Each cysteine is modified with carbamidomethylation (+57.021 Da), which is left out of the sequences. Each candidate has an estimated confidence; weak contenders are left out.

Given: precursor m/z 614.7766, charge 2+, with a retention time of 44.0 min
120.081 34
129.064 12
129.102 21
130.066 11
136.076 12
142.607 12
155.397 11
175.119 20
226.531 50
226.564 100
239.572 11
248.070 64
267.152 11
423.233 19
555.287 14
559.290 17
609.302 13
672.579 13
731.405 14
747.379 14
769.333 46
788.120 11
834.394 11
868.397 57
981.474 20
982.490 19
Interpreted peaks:
120.081  imm(F)
175.119  y1
248.070  b2
423.233  y3
609.302  y5
769.333  y6
868.397  y7
981.474  y8
Possible sequences:
#1 SCIVCADTFR (99%)
Modified residues: only the fixed ones
Error: +0.8 ppm
Intensity explained: 43%
Bonds covered: 6 of 9
Neutral mass: 1227.539 Da
Residues whose order the peaks leave open: S1-C2, A6-D7, T8-F9

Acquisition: The biological source of the sample is Fomitopsis pinicola. Cleavage enzyme: trypsin. Data acquired on Orbitrap Exploris 480.